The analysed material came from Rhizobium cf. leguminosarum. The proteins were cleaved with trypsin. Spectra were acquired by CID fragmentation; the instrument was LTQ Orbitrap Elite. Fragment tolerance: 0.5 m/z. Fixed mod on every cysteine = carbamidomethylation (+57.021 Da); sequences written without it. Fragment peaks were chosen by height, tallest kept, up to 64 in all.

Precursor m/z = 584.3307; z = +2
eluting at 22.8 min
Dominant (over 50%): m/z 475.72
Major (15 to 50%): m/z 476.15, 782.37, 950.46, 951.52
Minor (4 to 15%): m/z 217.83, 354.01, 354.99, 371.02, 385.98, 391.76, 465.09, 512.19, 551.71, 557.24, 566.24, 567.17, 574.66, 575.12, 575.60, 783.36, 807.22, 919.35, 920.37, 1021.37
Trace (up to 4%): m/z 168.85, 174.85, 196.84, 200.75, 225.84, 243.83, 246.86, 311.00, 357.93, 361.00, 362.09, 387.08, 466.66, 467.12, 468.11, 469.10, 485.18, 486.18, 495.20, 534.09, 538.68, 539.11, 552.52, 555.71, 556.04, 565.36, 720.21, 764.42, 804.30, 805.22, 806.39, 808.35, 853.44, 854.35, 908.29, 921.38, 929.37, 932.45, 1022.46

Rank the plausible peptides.
1. GCPAPKPVTLK - secure, 99%

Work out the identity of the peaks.
mz,ion
361.00,y3
557.24,y5
782.37,y7
391.76,y7(2+)
853.44,y8
950.46,y9
475.72,y9(2+)
555.71,y10(2+)
217.83,b2
385.98,b4
807.22,b8
908.29,b9
1021.37,b10
932.45,y9-H2O
465.09,b5-H2O
357.93,a4
387.08,b4 13C
783.36,y7 13C
808.35,b8 13C
951.52,y9 13C
1022.46,b10 13C

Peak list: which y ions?
y3, y5, y7, y8, y9 and y10.

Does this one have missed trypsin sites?
There are none.

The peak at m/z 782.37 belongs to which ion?
m/z 782.37 corresponds to y7, i.e. the last 7 residues (PKPVTLK), charge 1+.

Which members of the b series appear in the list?
b2, b4, b8, b9 and b10.